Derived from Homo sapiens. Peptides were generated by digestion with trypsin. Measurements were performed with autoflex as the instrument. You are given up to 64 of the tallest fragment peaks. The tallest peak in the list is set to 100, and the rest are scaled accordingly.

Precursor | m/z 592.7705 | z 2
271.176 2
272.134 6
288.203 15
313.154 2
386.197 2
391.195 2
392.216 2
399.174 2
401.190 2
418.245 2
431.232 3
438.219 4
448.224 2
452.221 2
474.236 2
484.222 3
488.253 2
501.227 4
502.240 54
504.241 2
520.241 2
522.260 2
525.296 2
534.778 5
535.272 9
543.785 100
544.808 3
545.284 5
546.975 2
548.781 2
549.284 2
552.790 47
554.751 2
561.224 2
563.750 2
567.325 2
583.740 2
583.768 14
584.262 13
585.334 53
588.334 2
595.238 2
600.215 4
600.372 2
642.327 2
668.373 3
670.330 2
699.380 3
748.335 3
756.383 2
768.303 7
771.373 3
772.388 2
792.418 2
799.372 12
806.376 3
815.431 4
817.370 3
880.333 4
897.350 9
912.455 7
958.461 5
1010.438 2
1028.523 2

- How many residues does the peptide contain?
  Peptide length = 9 residues.

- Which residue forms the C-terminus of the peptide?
  Residue: arginine (R).

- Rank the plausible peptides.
  RDFT(ph)PAELR (99%)

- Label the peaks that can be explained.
  y2 288.203, y5 585.334, b2 272.134, b4 600.215, b6 768.303, b7 897.350, b8 1010.438, y2-NH3 271.176, y5-H2O 567.325, y6-H3PO4 668.373, y6-H2O 748.335, y7-H3PO4 815.431, b3-H2O 401.190, b4-H3PO4 502.240, b6-H3PO4 670.330, b7-H3PO4 799.372, b7-NH3 880.333, b8-H3PO4 912.455, prec-H3PO4++ 543.785, prec-H2O++ 583.768, prec-NH3++ 584.262

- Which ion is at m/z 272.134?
  m/z 272.134 represents b2, namely the first 2 residues (RD), charge 1+.